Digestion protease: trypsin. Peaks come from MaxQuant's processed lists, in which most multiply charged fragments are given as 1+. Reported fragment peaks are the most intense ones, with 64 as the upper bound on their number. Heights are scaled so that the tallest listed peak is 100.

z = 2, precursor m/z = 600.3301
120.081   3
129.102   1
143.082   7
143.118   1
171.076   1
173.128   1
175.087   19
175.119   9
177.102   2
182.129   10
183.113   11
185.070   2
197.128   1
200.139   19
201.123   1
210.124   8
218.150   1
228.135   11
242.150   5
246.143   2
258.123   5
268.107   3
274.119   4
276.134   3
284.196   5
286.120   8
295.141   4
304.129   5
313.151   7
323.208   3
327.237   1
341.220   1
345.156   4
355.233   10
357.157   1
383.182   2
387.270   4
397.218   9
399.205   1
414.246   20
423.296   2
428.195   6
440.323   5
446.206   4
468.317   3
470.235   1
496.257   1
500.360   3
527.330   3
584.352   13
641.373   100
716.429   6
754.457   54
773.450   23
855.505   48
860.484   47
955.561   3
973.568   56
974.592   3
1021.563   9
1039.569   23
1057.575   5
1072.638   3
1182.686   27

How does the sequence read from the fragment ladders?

A precursor at m/z 600.3301 with charge 2+ means a neutral mass of 1198.646 Da.

From the C-terminus, the y series, with water plus one proton (19.018) as its origin:
y1 175.119: +156.101 = R
y? 414.246: +239.127 = an unresolved gap
y? 527.330: +113.084 = L/I
y? 584.352: +57.022 = G
y? 641.373: +57.021 = G
y? 754.457: +113.084 = L/I
y? 855.505: +101.048 = T
y? 1057.575: +202.070 = possibly A + M, or D + S (order not shown)
The whole peptide (MH+) lies 142.08 above the last y ion, matching a mass that would fit A + A

Beginning at a proton (1.007), read the b ions from the N-terminus:
b2 143.082: +142.075 = a mass that would fit A + A
b? 345.156: +202.074 = possibly A + M, or D + S (order not shown)
b? 446.206: +101.050 = T

That gives (142.075 Da)(202.074 Da)TLGGL(239.127 Da)R; these steps do not settle the rest. L is written for L/I.

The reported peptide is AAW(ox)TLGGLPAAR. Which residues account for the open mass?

AA accounts for the 142.075 gap (calc. 142.074).
W(ox) accounts for the 202.074 gap (calc. 202.074).
PAA accounts for the 239.127 gap (calc. 239.127).
The peptide's calculated mass is 1198.646 Da.

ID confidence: 0.90
Annotation: 641.373: y7, 754.457: y8, 855.505: y9, 1039.569: y10-H2O, 414.246: y4, 584.352: y6, 228.135: internal LGG, 175.119: y1, 397.218: y4-NH3, 286.120: internal W(ox)T-H2O, 143.082: b2, 428.195: b4-H2O, 1057.575: y10, 304.129: internal W(ox)T, 345.156: b3, 274.119: internal AW(ox), 446.206: b4, 276.134: internal W(ox)T-CO, 527.330: y5, 341.220: internal LGGL